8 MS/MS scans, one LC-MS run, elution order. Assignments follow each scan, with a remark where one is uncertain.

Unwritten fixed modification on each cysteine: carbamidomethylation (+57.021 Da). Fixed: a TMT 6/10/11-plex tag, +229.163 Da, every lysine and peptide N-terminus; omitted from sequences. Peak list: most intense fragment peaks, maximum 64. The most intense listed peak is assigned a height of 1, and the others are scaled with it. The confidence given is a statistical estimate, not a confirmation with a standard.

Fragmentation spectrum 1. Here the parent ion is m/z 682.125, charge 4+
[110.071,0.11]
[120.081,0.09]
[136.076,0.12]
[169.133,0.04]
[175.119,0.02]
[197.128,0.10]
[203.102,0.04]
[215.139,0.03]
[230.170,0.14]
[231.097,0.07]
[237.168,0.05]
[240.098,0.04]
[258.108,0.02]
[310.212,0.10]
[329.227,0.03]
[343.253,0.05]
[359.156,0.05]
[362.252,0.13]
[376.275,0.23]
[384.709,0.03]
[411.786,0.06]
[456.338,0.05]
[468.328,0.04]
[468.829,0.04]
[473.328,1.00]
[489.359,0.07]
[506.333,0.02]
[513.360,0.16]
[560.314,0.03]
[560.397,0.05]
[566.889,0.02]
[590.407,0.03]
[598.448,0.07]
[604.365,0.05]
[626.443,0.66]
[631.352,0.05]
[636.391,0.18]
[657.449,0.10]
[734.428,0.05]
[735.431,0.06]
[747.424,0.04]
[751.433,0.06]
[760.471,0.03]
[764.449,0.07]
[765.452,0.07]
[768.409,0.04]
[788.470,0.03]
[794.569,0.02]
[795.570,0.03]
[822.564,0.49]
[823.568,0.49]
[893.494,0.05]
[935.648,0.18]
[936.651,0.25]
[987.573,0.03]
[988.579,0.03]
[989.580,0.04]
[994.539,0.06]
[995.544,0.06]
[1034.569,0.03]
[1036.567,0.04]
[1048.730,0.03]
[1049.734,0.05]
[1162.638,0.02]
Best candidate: SSLISAMLGEMENVHGHITIK
Reliability: possible, 60%
Measured neutral mass: 2724.471 Da
Fragment annotation: 110.071 = Imm-H | 230.170 = whole tag | 376.275 = y1 | 489.359 = y2 | 590.407 = y3 | 788.470 = b6
Likely also present: ILGIPVIITEQYPK (3+, m/z 681.43): 456.338 = b2 | 473.328 = y2 | 513.360 = b3 | 626.443 = b4 | 636.391 = y3 | 764.449 = y4 | 822.564 = b6 | 893.494 = y5 | 935.648 = b7 | 994.539 = y6 | 1048.730 = b8

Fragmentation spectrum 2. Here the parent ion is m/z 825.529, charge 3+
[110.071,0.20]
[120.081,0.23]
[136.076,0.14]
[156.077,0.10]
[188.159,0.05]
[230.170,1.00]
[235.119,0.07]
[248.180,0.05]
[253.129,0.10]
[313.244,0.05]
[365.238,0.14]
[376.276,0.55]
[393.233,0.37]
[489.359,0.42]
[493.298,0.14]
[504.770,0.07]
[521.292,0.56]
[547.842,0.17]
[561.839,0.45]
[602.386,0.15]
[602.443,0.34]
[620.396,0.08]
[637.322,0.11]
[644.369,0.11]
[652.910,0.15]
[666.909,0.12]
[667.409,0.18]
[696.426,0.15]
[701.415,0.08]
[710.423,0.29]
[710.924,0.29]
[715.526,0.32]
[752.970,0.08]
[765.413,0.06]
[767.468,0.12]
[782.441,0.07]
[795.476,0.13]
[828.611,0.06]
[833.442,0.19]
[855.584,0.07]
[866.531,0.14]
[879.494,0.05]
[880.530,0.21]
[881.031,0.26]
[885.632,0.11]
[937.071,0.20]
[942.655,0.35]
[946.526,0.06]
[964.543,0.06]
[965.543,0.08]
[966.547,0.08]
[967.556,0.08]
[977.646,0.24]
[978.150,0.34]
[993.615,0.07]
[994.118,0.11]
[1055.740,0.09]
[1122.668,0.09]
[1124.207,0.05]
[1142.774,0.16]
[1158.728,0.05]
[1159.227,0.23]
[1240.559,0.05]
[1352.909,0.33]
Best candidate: YQPFKPLSIGGIIILK
Reliability: confident, 99%
Calculated mass: 2473.5645 Da; Share of listed intensity explained: 75%; Measured neutral mass: 2473.565 Da
Fragment annotation: 120.081 = Imm-F | 136.076 = Imm-Y | 230.170 = whole tag | 365.238 = a1 | 376.276 = y1 | 393.233 = b1 | 489.359 = y2 | 493.298 = a2 | 521.292 = b2 | 561.839 = b5++ | 602.386 = internal-PFK | 602.443 = y3 | 666.909 = b7++ | 667.409 = b7++ isotope | 701.415 = b8-H2O++ | 710.423 = b8++ | 710.924 = b8++ isotope | 715.526 = y4 | 765.413 = b4 | 795.476 = b10++ | 828.611 = y5 | 855.584 = y12++ | 880.530 = b12++ | 881.031 = b12++ isotope | 885.632 = y6 | 937.071 = b13++ | 942.655 = y7 | 977.646 = y14++ | 978.150 = y14++ isotope | 993.615 = b14++ | 994.118 = b14++ isotope | 1055.740 = y8 | 1122.668 = b5 | 1142.774 = y9 | 1352.909 = y11

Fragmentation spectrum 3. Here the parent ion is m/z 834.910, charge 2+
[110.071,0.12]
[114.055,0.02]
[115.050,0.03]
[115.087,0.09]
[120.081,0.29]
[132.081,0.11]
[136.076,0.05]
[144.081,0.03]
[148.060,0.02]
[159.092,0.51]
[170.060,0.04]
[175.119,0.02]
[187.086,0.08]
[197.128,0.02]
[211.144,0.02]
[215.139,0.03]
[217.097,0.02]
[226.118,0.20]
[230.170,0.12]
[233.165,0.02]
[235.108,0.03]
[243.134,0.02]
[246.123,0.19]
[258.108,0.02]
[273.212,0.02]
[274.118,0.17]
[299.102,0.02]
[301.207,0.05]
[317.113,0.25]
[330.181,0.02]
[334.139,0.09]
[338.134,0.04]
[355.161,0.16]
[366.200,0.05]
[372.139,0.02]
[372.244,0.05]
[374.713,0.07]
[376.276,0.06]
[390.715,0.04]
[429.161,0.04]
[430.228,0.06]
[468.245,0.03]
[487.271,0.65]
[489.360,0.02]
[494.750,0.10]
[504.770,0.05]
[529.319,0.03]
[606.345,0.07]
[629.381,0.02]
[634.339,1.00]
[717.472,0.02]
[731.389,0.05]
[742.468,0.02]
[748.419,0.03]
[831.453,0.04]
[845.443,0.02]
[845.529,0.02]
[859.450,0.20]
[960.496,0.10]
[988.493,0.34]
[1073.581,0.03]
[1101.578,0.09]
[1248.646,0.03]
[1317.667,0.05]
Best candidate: AADFPQELFSWE
Reliability: confident, 99%
Calculated mass: 1667.8034 Da; Share of listed intensity explained: 74%; Measured neutral mass: 1667.805 Da
Fragment annotation: 120.081 = Imm-F | 148.060 = y1 | 159.092 = Imm-W | 215.139 = internal-EL-CO | 217.097 = internal-FS-H2O | 226.118 = internal-PQ | 230.170 = whole tag | 235.108 = internal-FS | 243.134 = internal-EL | 246.123 = internal-SW-CO | 258.108 = internal-QE | 273.212 = a1 | 274.118 = internal-SW | 301.207 = b1 | 334.139 = y2 | 355.161 = internal-PQE | 372.244 = b2 | 468.245 = internal-PQEL | 487.271 = b3 | 606.345 = a4 | 634.339 = b4 | 731.389 = b5 | 831.453 = a6 | 859.450 = b6 | 960.496 = a7 | 988.493 = b7 | 1073.581 = a8 | 1101.578 = b8 | 1248.646 = b9 | 1317.667 = b10-H2O

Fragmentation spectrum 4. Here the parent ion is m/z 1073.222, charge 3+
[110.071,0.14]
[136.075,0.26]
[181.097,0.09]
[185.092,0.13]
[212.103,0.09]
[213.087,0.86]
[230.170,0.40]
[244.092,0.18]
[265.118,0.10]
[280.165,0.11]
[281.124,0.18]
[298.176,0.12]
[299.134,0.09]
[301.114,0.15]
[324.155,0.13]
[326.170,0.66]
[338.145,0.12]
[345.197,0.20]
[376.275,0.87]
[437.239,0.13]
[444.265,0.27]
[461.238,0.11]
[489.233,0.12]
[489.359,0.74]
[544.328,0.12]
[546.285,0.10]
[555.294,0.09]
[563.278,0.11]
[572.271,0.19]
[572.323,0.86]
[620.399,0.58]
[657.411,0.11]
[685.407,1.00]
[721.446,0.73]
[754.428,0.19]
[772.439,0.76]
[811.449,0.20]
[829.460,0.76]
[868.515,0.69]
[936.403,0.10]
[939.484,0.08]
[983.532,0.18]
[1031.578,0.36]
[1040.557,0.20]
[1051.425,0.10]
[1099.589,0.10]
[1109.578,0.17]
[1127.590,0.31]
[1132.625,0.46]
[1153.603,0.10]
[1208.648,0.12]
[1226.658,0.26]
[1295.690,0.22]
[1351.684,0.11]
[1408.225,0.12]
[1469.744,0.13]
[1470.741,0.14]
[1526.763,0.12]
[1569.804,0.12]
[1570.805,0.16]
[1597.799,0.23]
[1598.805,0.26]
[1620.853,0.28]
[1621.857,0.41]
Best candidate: DVQLSGPGGSVQDGAPDLYTYFTMLK
Reliability: confident, 99%
Calculated mass: 3216.6419 Da; Share of listed intensity explained: 88%; Measured neutral mass: 3216.644 Da
Fragment annotation: 136.075 = Imm-Y | 185.092 = internal-PD-CO | 212.103 = internal-GPG | 213.087 = internal-PD | 230.170 = whole tag | 244.092 = internal-QD | 265.118 = internal-YT | 299.134 = internal-SGPG | 301.114 = internal-QDG | 326.170 = internal-PDL | 345.197 = b1 | 376.275 = y1 | 444.265 = b2 | 489.233 = internal-PDLY | 489.359 = y2 | 544.328 = a3 | 555.294 = b3-NH3 | 572.323 = b3 | 620.399 = y3 | 657.411 = a4 | 685.407 = b4 | 721.446 = y4 | 754.428 = b5-H2O | 772.439 = b5 | 811.449 = b6-H2O | 829.460 = b6 | 868.515 = y5 | 983.532 = b8 | 1031.578 = y6 | 1040.557 = b9 | 1099.589 = a10 | 1109.578 = b10-H2O | 1127.590 = b10 | 1132.625 = y7 | 1208.648 = b11-H2O | 1226.658 = b11 | 1295.690 = y8 | 1469.744 = b13 | 1470.741 = b13 isotope | 1526.763 = b14 | 1569.804 = a15 | 1570.805 = a15 isotope | 1597.799 = b15 | 1598.805 = b15 isotope | 1620.853 = y11 | 1621.857 = y11 isotope

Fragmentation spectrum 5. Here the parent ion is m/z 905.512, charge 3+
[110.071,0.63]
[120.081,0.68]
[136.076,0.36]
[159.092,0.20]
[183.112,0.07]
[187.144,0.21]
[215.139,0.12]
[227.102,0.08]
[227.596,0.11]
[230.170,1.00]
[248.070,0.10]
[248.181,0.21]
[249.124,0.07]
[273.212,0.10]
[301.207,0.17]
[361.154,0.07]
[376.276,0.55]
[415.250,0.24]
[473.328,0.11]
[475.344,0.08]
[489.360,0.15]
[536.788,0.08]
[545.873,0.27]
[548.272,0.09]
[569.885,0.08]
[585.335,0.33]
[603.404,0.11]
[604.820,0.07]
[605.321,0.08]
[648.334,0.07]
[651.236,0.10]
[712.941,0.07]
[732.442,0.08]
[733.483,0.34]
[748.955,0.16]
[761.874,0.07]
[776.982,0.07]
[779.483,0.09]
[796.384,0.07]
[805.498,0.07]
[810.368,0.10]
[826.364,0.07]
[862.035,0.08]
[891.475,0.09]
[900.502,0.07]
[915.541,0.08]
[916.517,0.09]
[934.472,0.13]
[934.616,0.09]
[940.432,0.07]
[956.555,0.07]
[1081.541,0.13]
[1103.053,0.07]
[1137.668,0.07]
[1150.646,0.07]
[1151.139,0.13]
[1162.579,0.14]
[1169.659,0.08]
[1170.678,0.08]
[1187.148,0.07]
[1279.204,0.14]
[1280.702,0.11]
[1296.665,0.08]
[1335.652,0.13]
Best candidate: ANPGFSMLDFLSDKPFIK
Reliability: confident, 99%
Calculated mass: 2713.5122 Da; Share of listed intensity explained: 42%; Measured neutral mass: 2713.514 Da
Fragment annotation: 120.081 = Imm-F | 230.170 = whole tag | 273.212 = a1 | 301.207 = b1 | 376.276 = y1 | 415.250 = b2 | 489.360 = y2 | 545.873 = y5++ | 733.483 = y4 | 776.982 = y9++ | 934.472 = b7 | 956.555 = y12++ | 1150.646 = y16++ | 1151.139 = y16++ isotope | 1162.579 = b9

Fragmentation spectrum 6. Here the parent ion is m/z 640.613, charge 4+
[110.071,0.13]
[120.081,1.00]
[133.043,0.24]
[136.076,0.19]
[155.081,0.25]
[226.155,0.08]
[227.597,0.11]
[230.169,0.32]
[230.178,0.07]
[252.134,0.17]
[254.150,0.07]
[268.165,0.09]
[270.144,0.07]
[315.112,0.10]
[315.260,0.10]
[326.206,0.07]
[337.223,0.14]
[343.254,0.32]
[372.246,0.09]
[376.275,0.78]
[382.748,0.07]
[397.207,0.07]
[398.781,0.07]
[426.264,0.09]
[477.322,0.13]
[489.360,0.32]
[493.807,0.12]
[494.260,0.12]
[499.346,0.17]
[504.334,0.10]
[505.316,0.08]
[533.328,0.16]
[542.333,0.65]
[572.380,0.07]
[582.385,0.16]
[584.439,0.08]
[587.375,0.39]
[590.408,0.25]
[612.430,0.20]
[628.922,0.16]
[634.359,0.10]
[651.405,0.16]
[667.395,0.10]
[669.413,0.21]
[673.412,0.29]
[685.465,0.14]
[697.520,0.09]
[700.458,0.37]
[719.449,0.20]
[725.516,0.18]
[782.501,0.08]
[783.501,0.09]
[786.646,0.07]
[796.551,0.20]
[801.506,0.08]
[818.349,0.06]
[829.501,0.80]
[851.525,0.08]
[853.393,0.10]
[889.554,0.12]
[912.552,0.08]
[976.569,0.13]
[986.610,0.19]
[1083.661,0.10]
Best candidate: IPFLEFSCPGVPPGLETLK
Reliability: confident, 99%
Calculated mass: 2558.4224 Da; Share of listed intensity explained: 63%; Measured neutral mass: 2558.423 Da
Fragment annotation: 120.081 = Imm-F | 133.043 = Imm-C(cam) | 155.081 = internal-PG | 230.169 = whole tag | 252.134 = internal-PPG | 254.150 = internal-PGV | 268.165 = internal-PGL | 315.112 = internal-CPG | 315.260 = a1 | 343.254 = b1 | 376.275 = y1 | 397.207 = internal-PGLE | 489.360 = y2 | 493.807 = y7++ | 494.260 = internal-PPGLE | 533.328 = y8-H2O++ | 542.333 = y8++ | 587.375 = b3 | 590.408 = y3 | 700.458 = b4 | 719.449 = y4 | 801.506 = a5 | 829.501 = b5 | 889.554 = y6 | 976.569 = b6 | 986.610 = y7 | 1083.661 = y8

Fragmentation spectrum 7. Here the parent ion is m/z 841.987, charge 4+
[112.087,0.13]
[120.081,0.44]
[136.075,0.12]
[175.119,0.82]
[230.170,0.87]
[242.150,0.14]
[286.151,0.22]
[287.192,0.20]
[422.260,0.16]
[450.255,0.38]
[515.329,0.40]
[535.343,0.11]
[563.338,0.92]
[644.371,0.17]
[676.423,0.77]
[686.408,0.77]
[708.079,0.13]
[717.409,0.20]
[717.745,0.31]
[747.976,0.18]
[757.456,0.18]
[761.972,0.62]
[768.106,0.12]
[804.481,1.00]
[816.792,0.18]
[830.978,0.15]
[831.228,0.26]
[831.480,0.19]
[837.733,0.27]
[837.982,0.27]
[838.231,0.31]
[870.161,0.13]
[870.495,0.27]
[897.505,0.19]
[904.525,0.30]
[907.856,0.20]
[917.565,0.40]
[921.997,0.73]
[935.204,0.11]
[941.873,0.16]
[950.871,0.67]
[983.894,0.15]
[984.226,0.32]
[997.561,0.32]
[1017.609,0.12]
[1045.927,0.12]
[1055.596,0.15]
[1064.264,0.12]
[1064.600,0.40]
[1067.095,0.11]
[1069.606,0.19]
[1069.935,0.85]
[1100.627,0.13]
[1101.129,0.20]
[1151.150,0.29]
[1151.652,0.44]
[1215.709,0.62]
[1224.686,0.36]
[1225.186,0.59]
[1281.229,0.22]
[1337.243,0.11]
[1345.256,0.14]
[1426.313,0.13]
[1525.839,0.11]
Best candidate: GYLLQIFTKPMQDRPTLFLEVIQR
Reliability: confident, 99%
Calculated mass: 3363.9147 Da; Share of listed intensity explained: 82%; Measured neutral mass: 3363.919 Da
Fragment annotation: 112.087 = Imm-R-NH3 | 120.081 = Imm-F | 136.075 = Imm-Y | 175.119 = y1 | 230.170 = whole tag | 242.150 = internal-LQ | 286.151 = y2-NH3 | 287.192 = b1 | 422.260 = a2 | 450.255 = b2 | 515.329 = y4 | 535.343 = a3 | 563.338 = b3 | 644.371 = y5 | 676.423 = b4 | 686.408 = y11++ | 717.409 = b14+++ | 717.745 = b14+++ isotope | 757.456 = y6 | 761.972 = b9++ | 804.481 = b5 | 816.792 = y18+++ | 837.733 = precursor-NH3++++ | 837.982 = precursor-NH3++++ isotope | 838.231 = precursor-NH3++++ 2nd isotope | 870.161 = b18+++ | 870.495 = b18+++ isotope | 904.525 = y7 | 907.856 = b19+++ | 917.565 = b6 | 921.997 = y15++ | 950.871 = b20+++ | 983.894 = b21+++ | 984.226 = b21+++ isotope | 997.561 = b13++ | 1017.609 = y8 | 1067.095 = b14-NH3++ | 1100.627 = y16++ | 1101.129 = y16++ isotope | 1151.150 = y17++ | 1151.652 = y17++ isotope | 1215.709 = y10 | 1224.686 = y18++ | 1225.186 = y18++ isotope | 1281.229 = y19++ | 1345.256 = y20++

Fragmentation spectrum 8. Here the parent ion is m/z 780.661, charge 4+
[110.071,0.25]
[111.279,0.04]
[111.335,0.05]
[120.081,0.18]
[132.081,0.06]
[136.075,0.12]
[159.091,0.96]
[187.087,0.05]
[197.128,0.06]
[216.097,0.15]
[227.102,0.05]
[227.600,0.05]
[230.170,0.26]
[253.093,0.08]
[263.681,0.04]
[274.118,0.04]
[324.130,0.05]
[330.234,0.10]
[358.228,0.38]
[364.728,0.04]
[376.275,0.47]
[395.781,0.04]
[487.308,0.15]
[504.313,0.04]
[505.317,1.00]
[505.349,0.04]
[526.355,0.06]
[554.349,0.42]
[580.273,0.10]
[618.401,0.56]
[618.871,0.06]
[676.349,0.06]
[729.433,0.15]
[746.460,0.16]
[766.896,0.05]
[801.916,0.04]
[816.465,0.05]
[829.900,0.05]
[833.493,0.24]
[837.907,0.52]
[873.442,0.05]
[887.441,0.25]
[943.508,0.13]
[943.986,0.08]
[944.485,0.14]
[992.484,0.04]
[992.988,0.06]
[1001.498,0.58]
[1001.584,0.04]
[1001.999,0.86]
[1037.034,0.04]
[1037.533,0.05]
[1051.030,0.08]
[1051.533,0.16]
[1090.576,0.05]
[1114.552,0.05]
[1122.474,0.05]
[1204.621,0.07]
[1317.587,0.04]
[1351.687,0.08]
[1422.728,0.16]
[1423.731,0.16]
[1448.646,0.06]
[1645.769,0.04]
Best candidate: QPVPEYFNFAHDVLDVWSQLEK
Reliability: confident, 99%
Calculated mass: 3118.6170 Da; Share of listed intensity explained: 89%; Measured neutral mass: 3118.615 Da
Fragment annotation: 110.071 = Imm-H | 120.081 = Imm-F | 136.075 = Imm-Y | 159.091 = Imm-W | 197.128 = internal-PV | 216.097 = internal-SQ | 227.102 = internal-PE | 230.170 = whole tag | 253.093 = internal-HD | 274.118 = internal-WS | 324.130 = internal-AHD | 330.234 = a1 | 358.228 = b1 | 364.728 = y4-H2O++ | 376.275 = y1 | 487.308 = y2-H2O | 505.317 = y2 | 526.355 = a3 | 554.349 = b3 | 618.401 = y3 | 729.433 = y4-NH3 | 746.460 = y4 | 816.465 = y5-NH3 | 833.493 = y5 | 837.907 = b12++ | 887.441 = b13++ | 943.508 = b6 | 943.986 = b14++ | 944.485 = b14++ isotope | 992.484 = b15-H2O++ | 992.988 = b15-NH3++ | 1001.498 = b15++ | 1001.999 = b15++ isotope | 1051.030 = b16++ | 1051.533 = b16++ isotope | 1090.576 = b7 | 1204.621 = b8 | 1351.687 = b9 | 1422.728 = b10 | 1423.731 = b10 isotope

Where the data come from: The origin of the sample is Mus musculus. Sample details: strain: C57BL/6N; sex: male and female mixed in TMT set. Enzymatic digestion was performed using trypsin. Spectra from Orbitrap Exploris 240, fragmentation method HCD.